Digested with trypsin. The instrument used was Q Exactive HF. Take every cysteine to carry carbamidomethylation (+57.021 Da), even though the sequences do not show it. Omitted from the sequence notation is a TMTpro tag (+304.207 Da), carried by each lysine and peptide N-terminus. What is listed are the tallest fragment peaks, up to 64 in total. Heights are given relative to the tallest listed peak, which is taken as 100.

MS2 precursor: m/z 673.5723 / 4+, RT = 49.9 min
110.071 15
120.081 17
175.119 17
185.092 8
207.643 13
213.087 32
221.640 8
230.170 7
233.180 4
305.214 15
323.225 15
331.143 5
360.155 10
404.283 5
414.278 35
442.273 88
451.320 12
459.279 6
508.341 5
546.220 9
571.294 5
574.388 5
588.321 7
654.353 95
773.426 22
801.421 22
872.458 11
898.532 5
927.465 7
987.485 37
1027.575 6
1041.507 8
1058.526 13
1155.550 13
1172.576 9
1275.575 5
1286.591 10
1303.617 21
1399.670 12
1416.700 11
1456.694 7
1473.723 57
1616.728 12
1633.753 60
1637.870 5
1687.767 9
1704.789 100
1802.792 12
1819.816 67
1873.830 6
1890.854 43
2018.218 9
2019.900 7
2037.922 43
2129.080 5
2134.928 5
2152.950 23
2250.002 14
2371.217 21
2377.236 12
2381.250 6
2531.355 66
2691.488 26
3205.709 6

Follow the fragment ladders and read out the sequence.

The precursor, m/z 673.5723 with charge state 4+, has neutral mass 2690.260 Da.

y fragments, read from the C-terminus, starting with one water and one proton (19.018):
y1 175.119: +156.101 = R
y3 459.279: +284.160 = a gap that fits Q + R (order open)
y4 588.321: +129.042 = E
y? 1172.576: +584.255 = a stretch of undetermined residues
y? 1303.617: +131.041 = M
y? 1416.700: +113.083 = L/I
y? 1473.723: +57.023 = G
y? 1704.789: +231.066 = a gap that fits A + C(+57.02) (order open)
y? 1819.816: +115.027 = D
y? 1890.854: +71.038 = A
y? 2037.922: +147.068 = F
y? 2152.950: +115.028 = D
y? 2250.002: +97.052 = P
From the final y ion to the whole peptide (MH+): 441.27 = H with the terminal +304.21

Here is the b series, read from the N-terminus and starting from a proton (1.007):
b1 442.273: +441.266 = H with the terminal +304.21
b3 654.353: +212.080 = a gap that fits D + P (order open)
b4 801.421: +147.068 = F
b5 872.458: +71.037 = A
b6 987.485: +115.027 = D
b7 1058.526: +71.041 = A
b9 1275.575: +217.049 = a gap that fits C(+57.02) + G (order open)
b? 1633.753: +358.178 = a stretch of undetermined residues

From b 1058.526, y 1473.723 and the neutral mass: 160.03 = C(+57.02)
From b 1633.753, y 1172.576 and the neutral mass: 114.05 = N
From b 1633.753, y 588.321 and the neutral mass: 470.20 = a stretch of undetermined residues

Partial sequence: HPDFADACGLMN[470.20 Da]E[284.160 Da]R. Any L could be I.

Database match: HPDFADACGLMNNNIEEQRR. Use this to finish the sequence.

NNIE accounts for the 470.20 gap (calc. 470.213).
QR accounts for the 284.160 gap (calc. 284.160).
The peptide's calculated mass is 2690.261 Da.

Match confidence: 99%
Fragment annotation: 110.071: imm(H), 120.081: imm(F), 175.119: y1, 185.092: internal-PD-CO, 213.087: internal-PD, 221.640: b1²⁺, 305.214: tag ion, 331.143: internal-CGL, 360.155: internal-PDF, 414.278: a1, 442.273: b1, 459.279: y3, 546.220: internal-PDFAD, 571.294: y4-NH3, 588.321: y4, 654.353: b3, 773.426: a4, 801.421: b4, 872.458: b5, 927.465: y7-NH3, 987.485: b6, 1041.507: y8-NH3, 1058.526: b7, 1155.550: y9-NH3, 1172.576: y9, 1275.575: b9, 1286.591: y10-NH3, 1303.617: y10, 1399.670: y11-NH3, 1416.700: y11, 1456.694: y12-NH3, 1473.723: y12, 1616.728: b12-NH3, 1633.753: b12, 1687.767: y14-NH3, 1704.789: y14, 1802.792: y15-NH3, 1819.816: y15, 1873.830: y16-NH3, 1890.854: y16, 2019.900: y17-H2O, 2037.922: y17, 2134.928: y18-H2O, 2152.950: y18, 2250.002: y19